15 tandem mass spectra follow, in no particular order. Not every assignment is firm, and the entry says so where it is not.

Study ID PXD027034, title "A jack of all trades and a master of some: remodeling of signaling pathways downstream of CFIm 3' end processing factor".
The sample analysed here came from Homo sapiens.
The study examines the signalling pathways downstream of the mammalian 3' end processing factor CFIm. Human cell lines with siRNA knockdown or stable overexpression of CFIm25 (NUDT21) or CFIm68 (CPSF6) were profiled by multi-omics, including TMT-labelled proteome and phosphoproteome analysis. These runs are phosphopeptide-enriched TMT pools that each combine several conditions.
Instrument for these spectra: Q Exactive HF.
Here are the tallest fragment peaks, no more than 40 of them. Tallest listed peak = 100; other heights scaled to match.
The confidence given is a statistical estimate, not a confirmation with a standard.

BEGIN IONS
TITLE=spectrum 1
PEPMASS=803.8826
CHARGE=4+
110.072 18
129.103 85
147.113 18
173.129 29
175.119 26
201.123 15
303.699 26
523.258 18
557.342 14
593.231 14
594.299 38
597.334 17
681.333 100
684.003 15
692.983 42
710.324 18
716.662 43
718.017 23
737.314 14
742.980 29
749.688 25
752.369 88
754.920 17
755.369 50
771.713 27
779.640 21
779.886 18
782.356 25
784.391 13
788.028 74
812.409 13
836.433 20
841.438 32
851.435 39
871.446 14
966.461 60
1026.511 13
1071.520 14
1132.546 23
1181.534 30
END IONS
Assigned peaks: none made
Ranking: no peptide assigned

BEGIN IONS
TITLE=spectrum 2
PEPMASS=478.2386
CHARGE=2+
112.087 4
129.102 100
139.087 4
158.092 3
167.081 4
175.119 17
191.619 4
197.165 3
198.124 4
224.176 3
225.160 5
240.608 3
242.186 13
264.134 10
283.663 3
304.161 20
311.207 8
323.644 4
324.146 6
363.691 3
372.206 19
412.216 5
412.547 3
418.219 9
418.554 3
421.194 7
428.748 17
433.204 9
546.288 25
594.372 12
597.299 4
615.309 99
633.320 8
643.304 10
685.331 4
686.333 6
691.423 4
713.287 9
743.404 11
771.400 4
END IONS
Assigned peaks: none made
Ranking: no peptide assigned

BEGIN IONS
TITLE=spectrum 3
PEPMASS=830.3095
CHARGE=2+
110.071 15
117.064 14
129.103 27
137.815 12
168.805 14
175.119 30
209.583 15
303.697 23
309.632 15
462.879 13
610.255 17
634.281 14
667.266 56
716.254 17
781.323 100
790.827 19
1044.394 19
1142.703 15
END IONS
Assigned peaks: none made
Ranking: none found

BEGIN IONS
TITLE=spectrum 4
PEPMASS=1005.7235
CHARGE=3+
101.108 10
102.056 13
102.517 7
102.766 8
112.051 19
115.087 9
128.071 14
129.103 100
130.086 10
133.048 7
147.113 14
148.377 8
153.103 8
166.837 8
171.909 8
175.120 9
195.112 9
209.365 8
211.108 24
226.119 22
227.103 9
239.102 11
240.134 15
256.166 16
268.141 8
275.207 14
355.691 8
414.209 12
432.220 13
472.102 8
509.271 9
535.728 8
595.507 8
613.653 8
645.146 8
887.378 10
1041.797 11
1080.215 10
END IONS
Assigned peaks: none made
Ranking: unidentified

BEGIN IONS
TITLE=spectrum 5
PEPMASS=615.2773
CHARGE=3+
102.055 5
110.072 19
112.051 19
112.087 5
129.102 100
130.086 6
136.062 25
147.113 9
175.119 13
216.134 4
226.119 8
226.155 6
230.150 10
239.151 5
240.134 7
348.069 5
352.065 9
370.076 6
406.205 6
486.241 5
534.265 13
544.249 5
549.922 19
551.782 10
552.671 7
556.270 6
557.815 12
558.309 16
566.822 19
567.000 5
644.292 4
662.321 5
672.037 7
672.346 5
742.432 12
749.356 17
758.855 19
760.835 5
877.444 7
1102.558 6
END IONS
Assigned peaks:
175.119,y1 +R
406.205,y4 +SSG
534.265,y5 +Q
662.321,y6 +Q
749.356,y7 +S
877.444,y8 +K
1102.558,y10 +PQ
551.782,y10^2
230.150,b2 +TK
758.855,y14-98^2
644.292,b6-98
102.055,immonium E
112.087,immonium R-17
Ranking: {"TKS[Phospho]DTEPQKSQQSSGR": "65%", "TKSDT[Phospho]EPQKSQQSSGR": "30%"}
The fragments leave the site open.
Protein's organism: Homo sapiens

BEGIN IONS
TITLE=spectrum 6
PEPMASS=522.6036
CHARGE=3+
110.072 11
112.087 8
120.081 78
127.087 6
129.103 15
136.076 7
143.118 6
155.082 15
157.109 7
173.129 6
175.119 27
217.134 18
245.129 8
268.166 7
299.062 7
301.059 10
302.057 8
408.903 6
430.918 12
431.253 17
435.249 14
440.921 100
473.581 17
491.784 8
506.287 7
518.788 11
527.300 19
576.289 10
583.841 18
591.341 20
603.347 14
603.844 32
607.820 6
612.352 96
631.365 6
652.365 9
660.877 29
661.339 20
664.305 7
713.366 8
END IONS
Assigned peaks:
175.119,y1 +R
576.289,y9^2
661.339,y11^2 +GL
473.581,y12^3 +P
245.129,b2 +FP
157.109,y1-18
713.366,y6-98
435.249,y7-98^2
491.784,y8-98^2
527.300,y9-98^2
583.841,y10-98^2
612.352,y11-98^2
660.877,y12-98^2
217.134,a2
127.087,internal PG-28
155.082,internal PG
268.166,internal PGL
112.087,immonium R-17
120.081,immonium F
Ranking: {"FPGLALRPSS[Phospho]RER": "50%", "FPGLALRPS[Phospho]SRER": "45%"}
The fragments leave the site open.
Protein's organism: Homo sapiens

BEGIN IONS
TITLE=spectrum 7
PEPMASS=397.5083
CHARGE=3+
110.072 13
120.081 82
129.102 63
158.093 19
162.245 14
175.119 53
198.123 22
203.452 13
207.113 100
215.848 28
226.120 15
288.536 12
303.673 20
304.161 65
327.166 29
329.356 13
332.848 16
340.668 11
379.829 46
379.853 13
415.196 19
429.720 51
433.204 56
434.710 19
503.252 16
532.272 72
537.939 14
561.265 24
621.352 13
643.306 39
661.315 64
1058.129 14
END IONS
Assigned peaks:
175.119,y1 +R
304.161,y2 +E
433.204,y3 +E
532.272,y4 +V
661.315,y5 +E
158.093,y1-17
415.196,y3-18
643.306,y5-18
429.720,y7-98^2
503.252,y8-98^2
561.265,b5-98
207.113,a2
120.081,immonium F
Ranking: {"SFS[Phospho]KEVEER": "98%"}
Monoisotopic mass: 1189.5016 Da
Protein's organism: Homo sapiens

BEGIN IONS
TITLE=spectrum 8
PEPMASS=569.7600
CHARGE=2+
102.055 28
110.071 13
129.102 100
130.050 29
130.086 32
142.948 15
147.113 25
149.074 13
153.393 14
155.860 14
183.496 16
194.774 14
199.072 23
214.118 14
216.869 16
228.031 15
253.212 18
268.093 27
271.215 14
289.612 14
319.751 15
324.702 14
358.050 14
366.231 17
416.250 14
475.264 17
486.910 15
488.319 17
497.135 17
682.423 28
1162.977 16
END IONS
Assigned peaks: none made
Ranking: no peptide assigned

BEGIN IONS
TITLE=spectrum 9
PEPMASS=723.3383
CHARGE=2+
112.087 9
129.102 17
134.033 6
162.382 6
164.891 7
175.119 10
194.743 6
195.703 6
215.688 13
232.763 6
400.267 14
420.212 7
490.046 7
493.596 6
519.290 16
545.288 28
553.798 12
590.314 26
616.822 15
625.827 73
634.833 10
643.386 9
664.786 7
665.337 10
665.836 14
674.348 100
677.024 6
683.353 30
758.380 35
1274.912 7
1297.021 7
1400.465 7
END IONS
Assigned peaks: none made
Ranking: no confident match

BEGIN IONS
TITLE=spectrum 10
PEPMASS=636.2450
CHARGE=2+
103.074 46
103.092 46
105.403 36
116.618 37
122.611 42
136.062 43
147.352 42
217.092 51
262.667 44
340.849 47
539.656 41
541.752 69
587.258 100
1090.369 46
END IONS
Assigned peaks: none made
Ranking: no peptide assigned

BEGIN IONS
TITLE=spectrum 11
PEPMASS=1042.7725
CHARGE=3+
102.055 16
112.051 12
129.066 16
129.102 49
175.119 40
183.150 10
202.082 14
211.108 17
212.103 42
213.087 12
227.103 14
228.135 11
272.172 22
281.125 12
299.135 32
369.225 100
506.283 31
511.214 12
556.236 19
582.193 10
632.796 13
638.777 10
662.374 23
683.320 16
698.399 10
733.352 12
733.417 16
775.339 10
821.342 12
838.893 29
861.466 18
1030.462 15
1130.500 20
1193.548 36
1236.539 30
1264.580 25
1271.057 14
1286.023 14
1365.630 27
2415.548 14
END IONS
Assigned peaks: none made
Ranking: unidentified

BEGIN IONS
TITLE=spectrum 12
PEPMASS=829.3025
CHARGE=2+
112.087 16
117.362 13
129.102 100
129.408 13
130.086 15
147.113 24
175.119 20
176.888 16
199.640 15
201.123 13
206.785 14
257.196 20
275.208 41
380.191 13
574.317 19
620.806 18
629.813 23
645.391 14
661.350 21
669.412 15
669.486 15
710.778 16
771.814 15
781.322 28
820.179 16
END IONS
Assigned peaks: none made
Ranking: no reliable match

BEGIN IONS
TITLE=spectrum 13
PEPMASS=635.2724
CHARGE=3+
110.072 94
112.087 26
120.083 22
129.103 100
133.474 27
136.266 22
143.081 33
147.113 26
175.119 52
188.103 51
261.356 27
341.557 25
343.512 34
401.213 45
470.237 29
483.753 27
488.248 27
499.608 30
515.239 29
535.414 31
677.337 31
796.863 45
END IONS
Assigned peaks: none made
Ranking: no confident match

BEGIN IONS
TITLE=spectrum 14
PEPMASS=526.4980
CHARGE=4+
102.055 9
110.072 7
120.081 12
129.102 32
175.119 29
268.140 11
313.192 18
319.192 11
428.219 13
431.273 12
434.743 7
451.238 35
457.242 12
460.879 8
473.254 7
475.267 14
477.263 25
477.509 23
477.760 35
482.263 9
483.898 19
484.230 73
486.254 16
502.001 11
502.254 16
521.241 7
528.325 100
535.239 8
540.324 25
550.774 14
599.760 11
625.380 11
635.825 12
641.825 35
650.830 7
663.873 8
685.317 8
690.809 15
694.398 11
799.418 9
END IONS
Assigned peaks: none made
Ranking: no peptide assigned

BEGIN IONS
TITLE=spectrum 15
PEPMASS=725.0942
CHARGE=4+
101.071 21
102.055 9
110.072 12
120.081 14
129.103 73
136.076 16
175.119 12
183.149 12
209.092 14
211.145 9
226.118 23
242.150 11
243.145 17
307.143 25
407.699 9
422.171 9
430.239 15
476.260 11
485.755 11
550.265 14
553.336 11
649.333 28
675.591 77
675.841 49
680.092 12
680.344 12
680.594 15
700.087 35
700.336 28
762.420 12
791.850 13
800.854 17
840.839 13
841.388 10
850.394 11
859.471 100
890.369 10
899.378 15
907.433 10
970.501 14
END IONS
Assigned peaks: none made
Ranking: none found